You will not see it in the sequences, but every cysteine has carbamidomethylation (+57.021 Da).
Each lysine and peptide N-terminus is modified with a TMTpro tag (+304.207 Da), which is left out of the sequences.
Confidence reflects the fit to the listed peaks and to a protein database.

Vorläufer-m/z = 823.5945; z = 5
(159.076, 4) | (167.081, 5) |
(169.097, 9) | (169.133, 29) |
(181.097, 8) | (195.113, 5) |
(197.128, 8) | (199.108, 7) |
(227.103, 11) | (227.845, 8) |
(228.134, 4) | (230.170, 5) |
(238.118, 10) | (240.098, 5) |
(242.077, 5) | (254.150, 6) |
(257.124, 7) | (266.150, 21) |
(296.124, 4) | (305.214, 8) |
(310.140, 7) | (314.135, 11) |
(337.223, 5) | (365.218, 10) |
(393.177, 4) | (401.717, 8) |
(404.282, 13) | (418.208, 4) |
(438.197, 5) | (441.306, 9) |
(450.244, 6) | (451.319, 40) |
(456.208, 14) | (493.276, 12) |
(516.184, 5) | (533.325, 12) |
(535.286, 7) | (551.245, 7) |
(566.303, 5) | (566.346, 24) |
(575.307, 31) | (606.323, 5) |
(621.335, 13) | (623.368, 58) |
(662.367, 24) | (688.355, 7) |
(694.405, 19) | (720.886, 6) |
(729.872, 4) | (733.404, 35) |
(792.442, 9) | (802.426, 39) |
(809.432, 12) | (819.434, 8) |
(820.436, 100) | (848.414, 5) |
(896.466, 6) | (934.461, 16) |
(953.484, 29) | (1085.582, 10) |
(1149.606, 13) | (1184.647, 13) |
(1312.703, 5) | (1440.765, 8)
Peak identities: [(159.076, "int(AS)"), (169.097, "int(PA)"), (169.133, "int(PV-CO)"), (181.097, "int(PT-H2O)"), (195.113, "int(PP)"), (197.128, "int(PV)"), (199.108, "int(PT)"), (227.103, "int(PE)"), (228.134, "int(VQ)"), (254.150, "int(PVG)"), (257.124, "int(QQ)"), (266.150, "int(PPA)"), (296.124, "int(PTD-H2O)"), (305.214, "whole tag"), (314.135, "int(PTD)"), (365.218, "int(PPAV)"), (404.282, "b1"), (451.319, "y1"), (456.208, "int(PVGSD)"), (493.276, "int(PPAVQ)"), (533.325, "b2"), (566.303, "y9-H2O²⁺"), (566.346, "y2"), (575.307, "y9²⁺"), (621.335, "int(PPAVQQ)"), (623.368, "y3"), (662.367, "b3"), (688.355, "y11²⁺"), (694.405, "y4"), (729.872, "y12-H3PO4²⁺"), (733.404, "b4"), (792.442, "a5"), (802.426, "b5-H2O"), (809.432, "y5"), (820.436, "b5"), (896.466, "y6"), (953.484, "y7"), (1085.582, "b8"), (1149.606, "y9"), (1184.647, "b9"), (1312.703, "b10"), (1440.765, "b11")]
ID: VEEASPPAVQQPTDPAS(+79.97)PTVATT(+79.97)PEPVGSDAGDK 0.60; or VEEASPPAVQQPT(+79.97)DPASPTVATT(+79.97)PEPVGSDAGDK 0.10; or VEEASPPAVQQPTDPASPTVAT(+79.97)T(+79.97)PEPVGSDAGDK 0.05; or VEEASPPAVQQPTDPASPT(+79.97)VATT(+79.97)PEPVGSDAGDK 0.05; or none of these 0.20
Positional isomers that this scan does not fully resolve.
Protein match: DNA (cytosine-5)-methyltransferase 3A (DNMT3A, Q9Y6K1) | Organism: Homo sapiens

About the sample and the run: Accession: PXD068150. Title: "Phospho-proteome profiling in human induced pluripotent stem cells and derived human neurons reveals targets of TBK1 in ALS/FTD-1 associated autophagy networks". The sample is from Homo sapiens. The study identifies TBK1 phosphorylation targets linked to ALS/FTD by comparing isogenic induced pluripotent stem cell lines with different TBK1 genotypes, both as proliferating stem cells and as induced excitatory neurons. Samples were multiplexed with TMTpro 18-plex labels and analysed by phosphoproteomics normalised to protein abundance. Sample details: method: TMTpro 18-plex, Orbitrap HCD MS2. The sample was digested using trypsin. The spectra were recorded with HCD fragmentation.